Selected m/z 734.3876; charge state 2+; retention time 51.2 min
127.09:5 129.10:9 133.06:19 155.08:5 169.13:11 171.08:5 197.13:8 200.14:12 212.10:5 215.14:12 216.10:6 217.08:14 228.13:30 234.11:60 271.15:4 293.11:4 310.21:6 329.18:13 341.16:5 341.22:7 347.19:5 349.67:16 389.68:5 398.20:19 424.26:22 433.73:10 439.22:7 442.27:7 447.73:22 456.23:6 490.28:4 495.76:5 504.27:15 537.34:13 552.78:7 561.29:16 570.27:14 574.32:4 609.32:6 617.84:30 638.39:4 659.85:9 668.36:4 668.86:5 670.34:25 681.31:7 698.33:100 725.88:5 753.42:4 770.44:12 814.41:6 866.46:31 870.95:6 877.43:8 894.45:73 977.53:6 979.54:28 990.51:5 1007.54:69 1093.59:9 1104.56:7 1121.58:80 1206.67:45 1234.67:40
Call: NRGQNQPVLNITN (99%)
Mods: none
Formula: C60H102N22O21
Bond coverage: 10 of 12
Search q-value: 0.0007
Stretches of unproven order: N1-R2, G3-Q4
Labelled peaks: y1 (133.06); internal-PV-CO (169.13); internal-PV (197.13); internal-LN-CO (200.14); internal-IT (215.14); y2-H2O (216.10); y2-NH3 (217.08); internal-LN (228.13); y2 (234.11); b2 (271.15); internal-PVL (310.21); y3-H2O (329.18); b6-NH3²⁺ (341.16); internal-LNI (341.22); y3 (347.19); b6²⁺ (349.67); b7-NH3²⁺ (389.68); b7²⁺ (398.20); internal-PVLN (424.26); b8-NH3²⁺ (439.22); internal-LNIT (442.27); b8²⁺ (447.73); b4 (456.23); b9-NH3²⁺ (495.76); b9²⁺ (504.27); internal-PVLNI (537.34); b10-NH3²⁺ (552.78); b10²⁺ (561.29); b5 (570.27); y5 (574.32); b11-NH3²⁺ (609.32); b11²⁺ (617.84); internal-PVLNIT (638.39); b12-NH3²⁺ (659.85); b12²⁺ (668.36); b12²⁺+i (668.86); a6 (670.34); b6-NH3 (681.31); b6 (698.33); p-NH3²⁺ (725.88); y7-NH3 (753.42); y7 (770.44); a8 (866.46); b8-NH3 (877.43); b8 (894.45); a9 (979.54); b9-NH3 (990.51); b9 (1007.54); a10 (1093.59); b10-NH3 (1104.56); b10 (1121.58); a11 (1206.67); b11 (1234.67)

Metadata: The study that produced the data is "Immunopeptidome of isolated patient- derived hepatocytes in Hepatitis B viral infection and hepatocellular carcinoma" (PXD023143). The biological material was derived from Homo sapiens. Sample conditions: extract: HLA-I bound peptides (immunoprecipitation). No digest: the peptides were measured without adding a protease. Spectra were recorded on Orbitrap Fusion Lumos using HCD fragmentation.